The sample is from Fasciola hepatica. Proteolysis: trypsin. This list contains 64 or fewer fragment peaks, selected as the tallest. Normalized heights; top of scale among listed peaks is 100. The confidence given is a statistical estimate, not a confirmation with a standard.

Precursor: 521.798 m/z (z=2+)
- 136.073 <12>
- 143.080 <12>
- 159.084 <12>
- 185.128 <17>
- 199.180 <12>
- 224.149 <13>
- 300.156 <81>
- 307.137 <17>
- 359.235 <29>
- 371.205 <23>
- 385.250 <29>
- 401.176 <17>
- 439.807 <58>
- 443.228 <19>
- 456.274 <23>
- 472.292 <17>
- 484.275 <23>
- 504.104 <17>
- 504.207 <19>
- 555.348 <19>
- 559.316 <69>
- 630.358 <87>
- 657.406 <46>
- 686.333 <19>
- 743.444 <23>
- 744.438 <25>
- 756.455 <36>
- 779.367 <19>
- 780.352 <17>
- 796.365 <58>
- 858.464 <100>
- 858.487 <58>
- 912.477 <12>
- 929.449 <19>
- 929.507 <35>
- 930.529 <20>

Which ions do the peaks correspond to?
143.080 [AA internal], 185.128 [b2], 300.156 [b3], 359.235 [y3], 484.275 [b5], 559.316 [y5], 630.358 [y6], 743.444 [y7], 858.464 [y8], 912.477 [y9-NH3], 929.507 [y9]

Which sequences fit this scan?
IADLAAELAR (0.99)

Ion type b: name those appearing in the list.
b2, b3 and b5.

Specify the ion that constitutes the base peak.
m/z: 858.464 | Ion: y8 | Description: the last 8 residues (DLAAELAR), charge 1+